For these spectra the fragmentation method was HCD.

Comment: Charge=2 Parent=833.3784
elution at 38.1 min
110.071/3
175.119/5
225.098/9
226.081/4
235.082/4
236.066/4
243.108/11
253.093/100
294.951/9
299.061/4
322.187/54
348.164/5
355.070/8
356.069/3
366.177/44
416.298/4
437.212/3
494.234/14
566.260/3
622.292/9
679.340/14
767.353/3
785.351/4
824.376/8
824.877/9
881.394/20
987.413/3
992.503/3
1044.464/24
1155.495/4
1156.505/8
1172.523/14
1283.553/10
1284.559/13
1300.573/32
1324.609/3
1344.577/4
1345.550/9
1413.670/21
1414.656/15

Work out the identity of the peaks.
- y1, 175.12
- y2, 322.19
- y3, 437.21
- y4, 566.26
- y5, 679.34
- y7, 881.39
- y8, 1044.46
- y9, 1172.52
- y10, 1300.57
- y11, 1413.67
- b2, 253.09
- b3, 366.18
- b4, 494.23
- b5, 622.29
- b6, 785.35
- b8, 987.41
- b11, 1344.58
- y9-NH3, 1155.50
- y10-NH3, 1283.55
- b2-H2O, 235.08
- b3-H2O, 348.16
- b6-H2O, 767.35
- a2, 225.10
- precursor-H2O++, 824.38
- precursor-NH3++, 824.88
- imm. H, 110.07
- y10-NH3 13C, 1284.56

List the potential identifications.
* DHIQQYSDIEDFR	99%

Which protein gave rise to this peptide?
tRNA-dihydrouridine(20) synthase [NAD(P)+]-like (DUS2, Q9NX74), residues 219 to 231.

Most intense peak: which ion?
The peak at m/z 253.093 is the ion b2, which here means the first 2 residues (DH), charge 1+.

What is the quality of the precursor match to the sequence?
The error is -0.5 ppm relative to the theoretical m/z of 833.3788.

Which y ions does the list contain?
y1, y2, y3, y4, y5, y7, y8, y9, y10 and y11.